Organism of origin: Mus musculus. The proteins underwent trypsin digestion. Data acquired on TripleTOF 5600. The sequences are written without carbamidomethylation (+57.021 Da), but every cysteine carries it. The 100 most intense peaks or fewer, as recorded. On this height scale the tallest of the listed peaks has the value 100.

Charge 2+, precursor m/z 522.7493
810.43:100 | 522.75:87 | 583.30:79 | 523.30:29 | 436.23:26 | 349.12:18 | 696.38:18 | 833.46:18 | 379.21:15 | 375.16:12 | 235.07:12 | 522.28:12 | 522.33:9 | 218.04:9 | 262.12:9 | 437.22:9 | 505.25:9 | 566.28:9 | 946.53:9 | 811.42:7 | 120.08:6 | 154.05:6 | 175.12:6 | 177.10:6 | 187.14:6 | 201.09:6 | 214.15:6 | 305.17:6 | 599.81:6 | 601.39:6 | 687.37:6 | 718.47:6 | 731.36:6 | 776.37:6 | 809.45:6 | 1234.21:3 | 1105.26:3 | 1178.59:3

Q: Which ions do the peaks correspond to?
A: [(379.21, "y_3 +GFR"), (436.23, "y_4 +G"), (583.30, "y_5 +F"), (696.38, "y_6 +I"), (810.43, "y_7 +N"), (235.07, "b_2 +SM(ox)"), (349.12, "b_3 +N"), (566.28, "y_5-NH3"), (522.75, "precursor(2+)"), (262.12, "internal-FGG"), (120.08, "F immonium"), (811.42, "y_7 M+1")]

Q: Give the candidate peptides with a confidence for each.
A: SM(ox)NIFGGFR (99%)

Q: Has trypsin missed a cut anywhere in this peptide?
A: Missed cleavages: none.

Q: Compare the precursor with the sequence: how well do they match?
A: Theoretical m/z 522.7502; mass error -1.7 ppm.

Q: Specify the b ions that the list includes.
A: b2 and b3.

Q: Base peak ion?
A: At m/z 810.43: y_7, corresponding to the last 7 residues (NIFGGFR), charge 1+.